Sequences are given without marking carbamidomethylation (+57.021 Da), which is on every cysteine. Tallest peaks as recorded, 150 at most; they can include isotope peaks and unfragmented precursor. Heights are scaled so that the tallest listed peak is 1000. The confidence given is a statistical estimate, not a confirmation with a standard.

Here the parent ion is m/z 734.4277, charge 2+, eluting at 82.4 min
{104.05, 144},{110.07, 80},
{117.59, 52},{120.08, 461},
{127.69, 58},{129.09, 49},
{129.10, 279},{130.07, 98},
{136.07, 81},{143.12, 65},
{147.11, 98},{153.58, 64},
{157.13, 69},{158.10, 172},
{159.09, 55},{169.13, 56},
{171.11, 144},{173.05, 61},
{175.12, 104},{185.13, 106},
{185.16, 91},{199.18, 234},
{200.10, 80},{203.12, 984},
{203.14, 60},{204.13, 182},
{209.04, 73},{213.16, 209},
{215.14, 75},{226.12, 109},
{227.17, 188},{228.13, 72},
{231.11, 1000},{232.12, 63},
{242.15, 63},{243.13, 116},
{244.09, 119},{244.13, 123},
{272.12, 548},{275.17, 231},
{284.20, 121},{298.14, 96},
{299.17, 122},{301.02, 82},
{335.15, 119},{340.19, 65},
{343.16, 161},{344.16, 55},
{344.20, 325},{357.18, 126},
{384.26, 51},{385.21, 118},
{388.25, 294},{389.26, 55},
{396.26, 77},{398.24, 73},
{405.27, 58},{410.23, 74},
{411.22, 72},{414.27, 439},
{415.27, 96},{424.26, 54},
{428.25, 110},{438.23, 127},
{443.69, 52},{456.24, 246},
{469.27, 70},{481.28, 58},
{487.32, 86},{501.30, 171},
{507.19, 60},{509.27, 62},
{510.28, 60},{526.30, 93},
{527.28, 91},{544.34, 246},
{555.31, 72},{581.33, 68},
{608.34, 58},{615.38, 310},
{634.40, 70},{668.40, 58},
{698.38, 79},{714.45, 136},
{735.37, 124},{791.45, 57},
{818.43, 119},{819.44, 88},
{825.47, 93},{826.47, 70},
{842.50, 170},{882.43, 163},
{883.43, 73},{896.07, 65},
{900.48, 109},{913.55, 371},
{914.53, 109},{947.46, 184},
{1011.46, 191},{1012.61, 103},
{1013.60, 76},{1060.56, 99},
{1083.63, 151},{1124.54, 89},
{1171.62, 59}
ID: GDVLAVAQVAGVLGAK
Match probability: 99%
Theoretical neutral mass: 1466.8457 Da; Error: -3.3 ppm; Share of listed intensity explained: 31%; Backbone bonds with an ion: 13 of 15; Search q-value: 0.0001; Protein match: Cyclic pyranopterin monophosphate synthase (moaC, A0A0K2GAF4); Protein positions: 52-67
Assigned peaks: 129.10 is y1-18 | 147.11 is y1 | 173.05 is b2 | 228.13 is int(VAG) | 242.15 is int(AVA) | 244.13 is a3 | 272.12 is b3 | 275.17 is y3 | 284.20 is int(VLA) | 299.17 is int(VAQ) | 385.21 is b4 | 388.25 is y4 | 389.26 is y4 isotope | 398.24 is int(VAQV) | 428.25 is a5 | 438.23 is b5-18 | 456.24 is b5 | 487.32 is y5 | 544.34 is y6 | 555.31 is b6 | 608.34 is b7-18 | 615.38 is y7 | 714.45 is y8 | 825.47 is y9-17 | 842.50 is y9 | 913.55 is y10 | 1012.61 is y11 | 1083.63 is y12
Probably mixed in: MVLLEFSM[Oxidation]SPLGK (2+, m/z 734.38): 204.13 is y2 | 231.11 is b2 | 344.20 is b3 | 414.27 is y4 | 501.30 is y5 | 735.37 is y7 | 882.43 is y8

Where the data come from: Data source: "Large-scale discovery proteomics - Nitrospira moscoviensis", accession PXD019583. Species: Nitrospira moscoviensis. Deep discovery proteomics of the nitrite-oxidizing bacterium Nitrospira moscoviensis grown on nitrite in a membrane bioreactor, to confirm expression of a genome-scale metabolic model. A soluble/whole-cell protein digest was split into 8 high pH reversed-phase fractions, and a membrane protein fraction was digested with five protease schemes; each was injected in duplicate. The sample: run type: fraction series; strain: M-1; genome: NZ_CP011801.1; material: cells; medium: NOB mineral salts medium with nitrite; setting: membrane bioreactor, steady state; extract: soluble protein fraction, high pH reversed-phase fractionated; fraction: high pH fraction 7. Digestion enzyme: trypsin. Note that the instrument was Q Exactive.